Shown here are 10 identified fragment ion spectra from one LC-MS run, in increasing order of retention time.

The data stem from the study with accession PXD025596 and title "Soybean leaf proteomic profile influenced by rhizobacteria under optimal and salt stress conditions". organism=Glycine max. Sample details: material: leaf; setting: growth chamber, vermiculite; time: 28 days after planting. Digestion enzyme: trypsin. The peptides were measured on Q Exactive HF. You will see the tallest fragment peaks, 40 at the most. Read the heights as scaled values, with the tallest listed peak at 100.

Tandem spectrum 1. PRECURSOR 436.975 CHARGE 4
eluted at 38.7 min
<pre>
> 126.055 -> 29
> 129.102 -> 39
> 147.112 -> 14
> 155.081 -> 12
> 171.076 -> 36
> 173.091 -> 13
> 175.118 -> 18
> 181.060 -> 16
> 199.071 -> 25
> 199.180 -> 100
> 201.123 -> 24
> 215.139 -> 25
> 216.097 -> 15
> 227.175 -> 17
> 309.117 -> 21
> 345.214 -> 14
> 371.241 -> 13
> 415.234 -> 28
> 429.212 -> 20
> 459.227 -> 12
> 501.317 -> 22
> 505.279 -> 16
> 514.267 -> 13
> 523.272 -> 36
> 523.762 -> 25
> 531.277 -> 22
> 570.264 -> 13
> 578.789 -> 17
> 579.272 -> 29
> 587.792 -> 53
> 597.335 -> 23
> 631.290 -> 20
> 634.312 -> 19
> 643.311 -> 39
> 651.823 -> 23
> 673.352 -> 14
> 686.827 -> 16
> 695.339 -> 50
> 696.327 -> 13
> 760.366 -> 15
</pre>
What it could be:
- LIESQETDRGDRPTK (prob. 0.99)
Fragment matches:
<pre>
> 126.055 -> 29 [?]
> 129.102 -> 39 [y1-H2O]
> 147.112 -> 14 [y1]
> 155.081 -> 12 [?]
> 171.076 -> 36 [?]
> 173.091 -> 13 [?]
> 175.118 -> 18 [?]
> 181.060 -> 16 [?]
> 199.071 -> 25 [?]
> 199.180 -> 100 [a2]
> 201.123 -> 24 [?]
> 215.139 -> 25 [?]
> 216.097 -> 15 [internal SQ]
> 227.175 -> 17 [b2]
> 309.117 -> 21 [?]
> 345.214 -> 14 [y3]
> 371.241 -> 13 [?]
> 415.234 -> 28 [y7²⁺]
> 429.212 -> 20 [?]
> 459.227 -> 12 [?]
> 501.317 -> 22 [y4]
> 505.279 -> 16 [?]
> 514.267 -> 13 [y9-H2O²⁺]
> 523.272 -> 36 [y9²⁺]
> 523.762 -> 25 [?]
> 531.277 -> 22 [?]
> 570.264 -> 13 [?]
> 578.789 -> 17 [y10-H2O²⁺]
> 579.272 -> 29 [y10-NH3²⁺]
> 587.792 -> 53 [y10²⁺]
> 597.335 -> 23 [?]
> 631.290 -> 20 [?]
> 634.312 -> 19 [?]
> 643.311 -> 39 [y11-NH3²⁺]
> 651.823 -> 23 [y11²⁺]
> 673.352 -> 14 [y6]
> 686.827 -> 16 [y12-NH3²⁺]
> 695.339 -> 50 [y12²⁺]
> 696.327 -> 13 [?]
> 760.366 -> 15 [?]
</pre>

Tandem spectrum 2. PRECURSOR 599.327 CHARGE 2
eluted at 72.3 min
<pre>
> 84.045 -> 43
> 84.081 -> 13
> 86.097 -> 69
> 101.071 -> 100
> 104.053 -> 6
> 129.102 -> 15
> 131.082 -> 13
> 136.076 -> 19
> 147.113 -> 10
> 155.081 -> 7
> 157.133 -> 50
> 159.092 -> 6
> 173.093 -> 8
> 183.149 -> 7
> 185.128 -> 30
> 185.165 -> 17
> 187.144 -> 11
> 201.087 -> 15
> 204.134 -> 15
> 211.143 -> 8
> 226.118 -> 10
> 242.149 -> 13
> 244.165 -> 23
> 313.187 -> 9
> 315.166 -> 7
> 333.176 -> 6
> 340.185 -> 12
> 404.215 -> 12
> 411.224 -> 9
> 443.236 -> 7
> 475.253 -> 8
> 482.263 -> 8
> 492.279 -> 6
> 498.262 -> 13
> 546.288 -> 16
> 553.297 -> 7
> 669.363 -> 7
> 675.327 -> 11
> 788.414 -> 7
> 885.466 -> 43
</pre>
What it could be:
- ALQPLEAAAEGK (prob. 0.99)
Fragment matches:
<pre>
> 84.045 -> 43 [imm. E-H2O]
> 84.081 -> 13 [imm. K-NH3]
> 86.097 -> 69 [imm. L/I]
> 101.071 -> 100 [imm. Q]
> 104.053 -> 6 [?]
> 129.102 -> 15 [y1-H2O]
> 131.082 -> 13 [?]
> 136.076 -> 19 [?]
> 147.113 -> 10 [y1]
> 155.081 -> 7 [?]
> 157.133 -> 50 [a2]
> 159.092 -> 6 [?]
> 173.093 -> 8 [internal EA-CO]
> 183.149 -> 7 [internal PL-CO]
> 185.128 -> 30 [b2]
> 185.165 -> 17 [?]
> 187.144 -> 11 [?]
> 201.087 -> 15 [internal EA]
> 204.134 -> 15 [y2]
> 211.143 -> 8 [internal PL]
> 226.118 -> 10 [internal QP]
> 242.149 -> 13 [internal LQ]
> 244.165 -> 23 [?]
> 313.187 -> 9 [b3]
> 315.166 -> 7 [y3-H2O]
> 333.176 -> 6 [y3]
> 340.185 -> 12 [internal PLE]
> 404.215 -> 12 [y4]
> 411.224 -> 9 [internal PLEA]
> 443.236 -> 7 [y9²⁺]
> 475.253 -> 8 [y5]
> 482.263 -> 8 [internal PLEAA]
> 492.279 -> 6 [?]
> 498.262 -> 13 [y10-H2O²⁺]
> 546.288 -> 16 [y6]
> 553.297 -> 7 [internal PLEAAA]
> 669.363 -> 7 [?]
> 675.327 -> 11 [y7]
> 788.414 -> 7 [y8]
> 885.466 -> 43 [y9]
</pre>

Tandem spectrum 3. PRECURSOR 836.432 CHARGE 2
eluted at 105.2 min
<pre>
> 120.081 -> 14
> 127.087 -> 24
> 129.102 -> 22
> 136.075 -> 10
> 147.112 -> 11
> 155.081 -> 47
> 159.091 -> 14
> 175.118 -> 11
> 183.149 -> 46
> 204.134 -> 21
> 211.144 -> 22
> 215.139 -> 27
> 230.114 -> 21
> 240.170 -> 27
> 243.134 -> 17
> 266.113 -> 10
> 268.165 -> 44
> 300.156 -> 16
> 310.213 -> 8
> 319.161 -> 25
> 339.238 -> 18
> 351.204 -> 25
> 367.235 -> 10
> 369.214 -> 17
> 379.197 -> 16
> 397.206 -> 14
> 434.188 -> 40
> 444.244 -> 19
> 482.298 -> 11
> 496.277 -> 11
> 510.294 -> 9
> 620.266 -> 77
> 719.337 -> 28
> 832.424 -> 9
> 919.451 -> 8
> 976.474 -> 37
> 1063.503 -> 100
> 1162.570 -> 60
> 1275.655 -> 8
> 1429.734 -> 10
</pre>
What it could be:
- LEGPIVSGSLVWDDGK (prob. 0.99)
Fragment matches:
<pre>
> 120.081 -> 14 [?]
> 127.087 -> 24 [internal GP-CO]
> 129.102 -> 22 [y1-H2O]
> 136.075 -> 10 [?]
> 147.112 -> 11 [y1]
> 155.081 -> 47 [internal GP]
> 159.091 -> 14 [imm. W]
> 175.118 -> 11 [?]
> 183.149 -> 46 [internal PI-CO]
> 204.134 -> 21 [y2]
> 211.144 -> 22 [internal PI]
> 215.139 -> 27 [a2]
> 230.114 -> 21 [?]
> 240.170 -> 27 [?]
> 243.134 -> 17 [b2]
> 266.113 -> 10 [?]
> 268.165 -> 44 [internal GPI]
> 300.156 -> 16 [b3]
> 310.213 -> 8 [internal PIV]
> 319.161 -> 25 [y3]
> 339.238 -> 18 [?]
> 351.204 -> 25 [?]
> 367.235 -> 10 [internal GPIV]
> 369.214 -> 17 [a4]
> 379.197 -> 16 [b4-H2O]
> 397.206 -> 14 [b4]
> 434.188 -> 40 [y4]
> 444.244 -> 19 [?]
> 482.298 -> 11 [a5]
> 496.277 -> 11 [?]
> 510.294 -> 9 [b5]
> 620.266 -> 77 [y5]
> 719.337 -> 28 [y6]
> 832.424 -> 9 [y7]
> 919.451 -> 8 [y8]
> 976.474 -> 37 [y9]
> 1063.503 -> 100 [y10]
> 1162.570 -> 60 [y11]
> 1275.655 -> 8 [y12]
> 1429.734 -> 10 [y14]
</pre>

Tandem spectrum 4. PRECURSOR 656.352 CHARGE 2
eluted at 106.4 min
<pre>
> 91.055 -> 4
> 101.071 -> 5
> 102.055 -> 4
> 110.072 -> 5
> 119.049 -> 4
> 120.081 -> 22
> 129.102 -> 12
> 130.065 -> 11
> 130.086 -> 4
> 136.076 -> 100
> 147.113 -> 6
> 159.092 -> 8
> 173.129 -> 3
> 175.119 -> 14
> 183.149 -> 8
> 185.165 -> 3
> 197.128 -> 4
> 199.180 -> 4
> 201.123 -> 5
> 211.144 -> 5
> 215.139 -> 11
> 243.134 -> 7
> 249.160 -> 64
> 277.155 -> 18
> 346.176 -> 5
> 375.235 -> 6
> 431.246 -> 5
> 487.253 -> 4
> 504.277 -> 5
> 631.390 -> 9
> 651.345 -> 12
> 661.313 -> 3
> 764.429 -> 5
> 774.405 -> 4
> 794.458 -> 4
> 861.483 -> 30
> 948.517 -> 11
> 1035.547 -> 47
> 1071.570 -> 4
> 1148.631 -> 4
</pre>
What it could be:
- YLSSPLFESIR (prob. 0.99)
Fragment matches:
<pre>
> 91.055 -> 4 [?]
> 101.071 -> 5 [?]
> 102.055 -> 4 [imm. E]
> 110.072 -> 5 [?]
> 119.049 -> 4 [?]
> 120.081 -> 22 [imm. F]
> 129.102 -> 12 [?]
> 130.065 -> 11 [?]
> 130.086 -> 4 [?]
> 136.076 -> 100 [imm. Y]
> 147.113 -> 6 [?]
> 159.092 -> 8 [?]
> 173.129 -> 3 [internal LS-CO]
> 175.119 -> 14 [y1]
> 183.149 -> 8 [internal PL-CO]
> 185.165 -> 3 [?]
> 197.128 -> 4 [?]
> 199.180 -> 4 [?]
> 201.123 -> 5 [internal LS]
> 211.144 -> 5 [internal PL]
> 215.139 -> 11 [?]
> 243.134 -> 7 [?]
> 249.160 -> 64 [a2]
> 277.155 -> 18 [b2]
> 346.176 -> 5 [b3-H2O]
> 375.235 -> 6 [y3]
> 431.246 -> 5 [y7²⁺]
> 487.253 -> 4 [y4-NH3]
> 504.277 -> 5 [y4]
> 631.390 -> 9 [?]
> 651.345 -> 12 [y5]
> 661.313 -> 3 [?]
> 764.429 -> 5 [y6]
> 774.405 -> 4 [?]
> 794.458 -> 4 [?]
> 861.483 -> 30 [y7]
> 948.517 -> 11 [y8]
> 1035.547 -> 47 [y9]
> 1071.570 -> 4 [?]
> 1148.631 -> 4 [y10]
</pre>

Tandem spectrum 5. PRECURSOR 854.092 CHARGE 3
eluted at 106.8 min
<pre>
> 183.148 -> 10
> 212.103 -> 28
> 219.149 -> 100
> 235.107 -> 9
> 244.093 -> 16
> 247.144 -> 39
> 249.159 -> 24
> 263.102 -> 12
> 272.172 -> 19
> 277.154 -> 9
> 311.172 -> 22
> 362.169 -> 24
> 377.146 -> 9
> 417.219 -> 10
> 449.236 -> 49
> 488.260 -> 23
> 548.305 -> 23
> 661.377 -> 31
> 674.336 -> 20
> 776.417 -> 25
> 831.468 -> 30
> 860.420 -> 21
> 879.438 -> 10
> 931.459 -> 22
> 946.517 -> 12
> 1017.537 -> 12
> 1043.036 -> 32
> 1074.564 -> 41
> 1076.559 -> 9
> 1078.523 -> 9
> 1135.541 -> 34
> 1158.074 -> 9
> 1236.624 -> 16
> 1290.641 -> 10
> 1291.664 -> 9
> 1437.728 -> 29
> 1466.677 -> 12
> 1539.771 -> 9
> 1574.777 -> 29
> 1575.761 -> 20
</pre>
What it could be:
- VFDNPNVTVHFNTEAVDLVSNTK (prob. 0.99)
Fragment matches:
<pre>
> 183.148 -> 10 [?]
> 212.103 -> 28 [internal NP]
> 219.149 -> 100 [a2]
> 235.107 -> 9 [internal FD-CO]
> 244.093 -> 16 [?]
> 247.144 -> 39 [b2]
> 249.159 -> 24 [?]
> 263.102 -> 12 [internal FD]
> 272.172 -> 19 [?]
> 277.154 -> 9 [?]
> 311.172 -> 22 [internal PNV]
> 362.169 -> 24 [b3]
> 377.146 -> 9 [internal FDN]
> 417.219 -> 10 [?]
> 449.236 -> 49 [y4]
> 488.260 -> 23 [?]
> 548.305 -> 23 [y5]
> 661.377 -> 31 [y6]
> 674.336 -> 20 [?]
> 776.417 -> 25 [y7]
> 831.468 -> 30 [?]
> 860.420 -> 21 [?]
> 879.438 -> 10 [y16-NH3²⁺]
> 931.459 -> 22 [?]
> 946.517 -> 12 [y9]
> 1017.537 -> 12 [?]
> 1043.036 -> 32 [y19²⁺]
> 1074.564 -> 41 [?]
> 1076.559 -> 9 [?]
> 1078.523 -> 9 [?]
> 1135.541 -> 34 [?]
> 1158.074 -> 9 [?]
> 1236.624 -> 16 [?]
> 1290.641 -> 10 [y12]
> 1291.664 -> 9 [?]
> 1437.728 -> 29 [y13]
> 1466.677 -> 12 [?]
> 1539.771 -> 9 [?]
> 1574.777 -> 29 [y14]
> 1575.761 -> 20 [?]
</pre>

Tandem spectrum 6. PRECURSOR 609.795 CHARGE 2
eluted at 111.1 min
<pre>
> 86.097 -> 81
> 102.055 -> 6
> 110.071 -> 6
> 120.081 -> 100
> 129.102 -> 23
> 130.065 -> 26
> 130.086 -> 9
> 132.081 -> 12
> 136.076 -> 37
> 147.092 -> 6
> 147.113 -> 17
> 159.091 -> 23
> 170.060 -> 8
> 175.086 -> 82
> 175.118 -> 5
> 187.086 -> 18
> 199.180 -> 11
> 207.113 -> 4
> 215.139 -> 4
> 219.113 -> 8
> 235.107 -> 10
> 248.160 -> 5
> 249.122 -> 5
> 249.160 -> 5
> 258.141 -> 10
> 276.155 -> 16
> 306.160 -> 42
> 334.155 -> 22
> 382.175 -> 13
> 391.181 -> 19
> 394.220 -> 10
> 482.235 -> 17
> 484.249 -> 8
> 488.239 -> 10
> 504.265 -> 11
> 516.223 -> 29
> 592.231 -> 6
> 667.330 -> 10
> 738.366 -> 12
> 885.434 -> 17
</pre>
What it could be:
- FWFAYIDEK (prob. 0.99)
Fragment matches:
<pre>
> 86.097 -> 81 [imm. L/I]
> 102.055 -> 6 [imm. E]
> 110.071 -> 6 [?]
> 120.081 -> 100 [imm. F]
> 129.102 -> 23 [y1-H2O]
> 130.065 -> 26 [?]
> 130.086 -> 9 [y1-NH3]
> 132.081 -> 12 [?]
> 136.076 -> 37 [imm. Y]
> 147.092 -> 6 [?]
> 147.113 -> 17 [y1]
> 159.091 -> 23 [imm. W]
> 170.060 -> 8 [?]
> 175.086 -> 82 [?]
> 175.118 -> 5 [?]
> 187.086 -> 18 [?]
> 199.180 -> 11 [?]
> 207.113 -> 4 [internal AY-CO]
> 215.139 -> 4 [?]
> 219.113 -> 8 [internal FA]
> 235.107 -> 10 [internal AY]
> 248.160 -> 5 [?]
> 249.122 -> 5 [?]
> 249.160 -> 5 [?]
> 258.141 -> 10 [y2-H2O]
> 276.155 -> 16 [y2]
> 306.160 -> 42 [a2]
> 334.155 -> 22 [b2]
> 382.175 -> 13 [internal FAY]
> 391.181 -> 19 [y3]
> 394.220 -> 10 [?]
> 482.235 -> 17 [?]
> 484.249 -> 8 [?]
> 488.239 -> 10 [?]
> 504.265 -> 11 [y4]
> 516.223 -> 29 [?]
> 592.231 -> 6 [?]
> 667.330 -> 10 [y5]
> 738.366 -> 12 [y6]
> 885.434 -> 17 [y7]
</pre>

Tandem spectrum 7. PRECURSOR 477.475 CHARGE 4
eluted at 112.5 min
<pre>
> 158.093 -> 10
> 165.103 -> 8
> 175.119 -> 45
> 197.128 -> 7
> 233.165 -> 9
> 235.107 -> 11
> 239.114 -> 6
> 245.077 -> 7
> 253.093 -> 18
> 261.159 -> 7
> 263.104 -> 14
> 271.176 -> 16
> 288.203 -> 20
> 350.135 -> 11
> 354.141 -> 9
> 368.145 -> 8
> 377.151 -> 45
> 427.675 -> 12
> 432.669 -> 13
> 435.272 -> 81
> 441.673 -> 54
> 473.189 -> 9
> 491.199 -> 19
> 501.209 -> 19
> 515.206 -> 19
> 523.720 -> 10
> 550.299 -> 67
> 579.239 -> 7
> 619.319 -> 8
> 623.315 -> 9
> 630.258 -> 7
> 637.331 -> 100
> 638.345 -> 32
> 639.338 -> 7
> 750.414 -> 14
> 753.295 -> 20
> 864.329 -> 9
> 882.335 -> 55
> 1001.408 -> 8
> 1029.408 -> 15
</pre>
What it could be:
- DHTHFDEFQISDFLR (prob. 0.99)
Fragment matches:
<pre>
> 158.093 -> 10 [y1-NH3]
> 165.103 -> 8 [?]
> 175.119 -> 45 [y1]
> 197.128 -> 7 [?]
> 233.165 -> 9 [internal FL-CO]
> 235.107 -> 11 [internal FD-CO]
> 239.114 -> 6 [internal HT]
> 245.077 -> 7 [internal DE]
> 253.093 -> 18 [b2]
> 261.159 -> 7 [internal FL]
> 263.104 -> 14 [internal FD]
> 271.176 -> 16 [y2-NH3]
> 288.203 -> 20 [y2]
> 350.135 -> 11 [internal SDF]
> 354.141 -> 9 [b3]
> 368.145 -> 8 [b6-H2O²⁺]
> 377.151 -> 45 [b6²⁺]
> 427.675 -> 12 [?]
> 432.669 -> 13 [b7-H2O²⁺]
> 435.272 -> 81 [y3]
> 441.673 -> 54 [b7²⁺]
> 473.189 -> 9 [b4-H2O]
> 491.199 -> 19 [b4]
> 501.209 -> 19 [internal THFD]
> 515.206 -> 19 [b8²⁺]
> 523.720 -> 10 [?]
> 550.299 -> 67 [y4]
> 579.239 -> 7 [b9²⁺]
> 619.319 -> 8 [y5-H2O]
> 623.315 -> 9 [?]
> 630.258 -> 7 [?]
> 637.331 -> 100 [y5]
> 638.345 -> 32 [?]
> 639.338 -> 7 [?]
> 750.414 -> 14 [y6]
> 753.295 -> 20 [b6]
> 864.329 -> 9 [b7-H2O]
> 882.335 -> 55 [b7]
> 1001.408 -> 8 [a8]
> 1029.408 -> 15 [b8]
</pre>

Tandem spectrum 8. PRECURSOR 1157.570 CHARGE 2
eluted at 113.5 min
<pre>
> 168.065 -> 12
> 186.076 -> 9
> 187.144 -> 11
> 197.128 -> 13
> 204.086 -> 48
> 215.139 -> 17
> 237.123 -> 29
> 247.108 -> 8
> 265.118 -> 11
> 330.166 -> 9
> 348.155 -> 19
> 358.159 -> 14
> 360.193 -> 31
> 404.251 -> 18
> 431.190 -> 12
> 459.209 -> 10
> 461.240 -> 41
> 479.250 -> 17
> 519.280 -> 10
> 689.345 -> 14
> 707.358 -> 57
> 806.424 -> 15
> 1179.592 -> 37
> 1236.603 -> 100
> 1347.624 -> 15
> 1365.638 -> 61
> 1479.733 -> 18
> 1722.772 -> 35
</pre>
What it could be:
- LTYTLDEIEGPFEVTSDGTVK (prob. 0.90)
Fragment matches:
<pre>
> 168.065 -> 12 [?]
> 186.076 -> 9 [?]
> 187.144 -> 11 [a2]
> 197.128 -> 13 [b2-H2O]
> 204.086 -> 48 [?]
> 215.139 -> 17 [b2]
> 237.123 -> 29 [internal TY-CO]
> 247.108 -> 8 [internal TY-H2O]
> 265.118 -> 11 [internal TY]
> 330.166 -> 9 [internal TLD]
> 348.155 -> 19 [?]
> 358.159 -> 14 [internal LDE]
> 360.193 -> 31 [b3-H2O]
> 404.251 -> 18 [y4]
> 431.190 -> 12 [internal EGPF]
> 459.209 -> 10 [internal TLDE]
> 461.240 -> 41 [b4-H2O]
> 479.250 -> 17 [b4]
> 519.280 -> 10 [y5]
> 689.345 -> 14 [b6-H2O]
> 707.358 -> 57 [b6]
> 806.424 -> 15 [y8]
> 1179.592 -> 37 [y11]
> 1236.603 -> 100 [y12]
> 1347.624 -> 15 [y13-H2O]
> 1365.638 -> 61 [y13]
> 1479.733 -> 18 [?]
> 1722.772 -> 35 [?]
</pre>

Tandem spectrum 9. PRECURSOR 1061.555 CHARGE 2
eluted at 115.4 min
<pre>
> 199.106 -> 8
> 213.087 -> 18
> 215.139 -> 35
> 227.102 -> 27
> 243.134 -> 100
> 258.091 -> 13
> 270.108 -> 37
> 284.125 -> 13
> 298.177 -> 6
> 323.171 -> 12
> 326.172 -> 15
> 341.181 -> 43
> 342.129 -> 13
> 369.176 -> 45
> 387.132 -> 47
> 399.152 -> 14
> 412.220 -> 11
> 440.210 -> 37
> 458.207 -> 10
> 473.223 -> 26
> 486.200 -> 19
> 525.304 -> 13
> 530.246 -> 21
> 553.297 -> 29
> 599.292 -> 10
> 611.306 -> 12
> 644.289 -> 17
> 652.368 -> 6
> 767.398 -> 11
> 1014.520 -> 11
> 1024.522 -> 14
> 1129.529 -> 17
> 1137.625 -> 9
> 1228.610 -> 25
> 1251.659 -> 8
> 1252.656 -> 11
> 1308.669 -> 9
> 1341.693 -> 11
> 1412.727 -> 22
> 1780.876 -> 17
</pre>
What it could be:
- LEVPDGVAIVDKEINGPEDL (prob. 0.90)
Fragment matches:
<pre>
> 199.106 -> 8 [?]
> 213.087 -> 18 [?]
> 215.139 -> 35 [a2]
> 227.102 -> 27 [?]
> 243.134 -> 100 [b2]
> 258.091 -> 13 [?]
> 270.108 -> 37 [internal PDG]
> 284.125 -> 13 [internal GPE]
> 298.177 -> 6 [?]
> 323.171 -> 12 [?]
> 326.172 -> 15 [internal EVP]
> 341.181 -> 43 [?]
> 342.129 -> 13 [internal PED]
> 369.176 -> 45 [internal VPDG]
> 387.132 -> 47 [?]
> 399.152 -> 14 [internal GPED]
> 412.220 -> 11 [?]
> 440.210 -> 37 [?]
> 458.207 -> 10 [?]
> 473.223 -> 26 [y4]
> 486.200 -> 19 [?]
> 525.304 -> 13 [?]
> 530.246 -> 21 [y5]
> 553.297 -> 29 [internal PDGVAI]
> 599.292 -> 10 [?]
> 611.306 -> 12 [b6]
> 644.289 -> 17 [y6]
> 652.368 -> 6 [?]
> 767.398 -> 11 [?]
> 1014.520 -> 11 [y9]
> 1024.522 -> 14 [?]
> 1129.529 -> 17 [y10]
> 1137.625 -> 9 [?]
> 1228.610 -> 25 [y11]
> 1251.659 -> 8 [?]
> 1252.656 -> 11 [?]
> 1308.669 -> 9 [?]
> 1341.693 -> 11 [y12]
> 1412.727 -> 22 [y13]
> 1780.876 -> 17 [y17]
</pre>

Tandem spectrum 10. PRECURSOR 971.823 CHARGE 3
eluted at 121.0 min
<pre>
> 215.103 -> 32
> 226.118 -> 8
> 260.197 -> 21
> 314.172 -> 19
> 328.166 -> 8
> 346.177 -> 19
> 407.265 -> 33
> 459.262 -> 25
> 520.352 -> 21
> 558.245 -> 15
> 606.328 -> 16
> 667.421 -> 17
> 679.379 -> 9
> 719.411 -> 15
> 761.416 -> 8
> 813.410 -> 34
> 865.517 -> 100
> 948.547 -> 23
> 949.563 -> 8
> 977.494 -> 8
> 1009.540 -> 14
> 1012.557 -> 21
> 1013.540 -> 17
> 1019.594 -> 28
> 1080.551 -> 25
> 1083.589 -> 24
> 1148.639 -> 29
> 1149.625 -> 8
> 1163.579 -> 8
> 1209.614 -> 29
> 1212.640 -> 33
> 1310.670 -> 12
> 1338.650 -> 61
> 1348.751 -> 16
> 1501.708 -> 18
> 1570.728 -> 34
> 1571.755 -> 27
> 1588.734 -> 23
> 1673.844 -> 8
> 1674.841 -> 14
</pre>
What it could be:
- VDVDEVRPVAEEYSIEAM[Oxidation]PTFLFLK (prob. 0.99)
Fragment matches:
<pre>
> 215.103 -> 32 [b2]
> 226.118 -> 8 [?]
> 260.197 -> 21 [y2]
> 314.172 -> 19 [b3]
> 328.166 -> 8 [internal PTF-H2O]
> 346.177 -> 19 [internal PTF]
> 407.265 -> 33 [y3]
> 459.262 -> 25 [internal PTFL]
> 520.352 -> 21 [y4]
> 558.245 -> 15 [b5]
> 606.328 -> 16 [internal PTFLF]
> 667.421 -> 17 [y5]
> 679.379 -> 9 [?]
> 719.411 -> 15 [internal PTFLFL]
> 761.416 -> 8 [?]
> 813.410 -> 34 [b7]
> 865.517 -> 100 [y7]
> 948.547 -> 23 [?]
> 949.563 -> 8 [?]
> 977.494 -> 8 [?]
> 1009.540 -> 14 [b9]
> 1012.557 -> 21 [y8]
> 1013.540 -> 17 [?]
> 1019.594 -> 28 [y9-CH4SO]
> 1080.551 -> 25 [b10]
> 1083.589 -> 24 [y9]
> 1148.639 -> 29 [y10-CH4SO]
> 1149.625 -> 8 [?]
> 1163.579 -> 8 [?]
> 1209.614 -> 29 [b11]
> 1212.640 -> 33 [y10]
> 1310.670 -> 12 [?]
> 1338.650 -> 61 [b12]
> 1348.751 -> 16 [y12-CH4SO]
> 1501.708 -> 18 [b13]
> 1570.728 -> 34 [b14-H2O]
> 1571.755 -> 27 [?]
> 1588.734 -> 23 [b14]
> 1673.844 -> 8 [?]
> 1674.841 -> 14 [?]
</pre>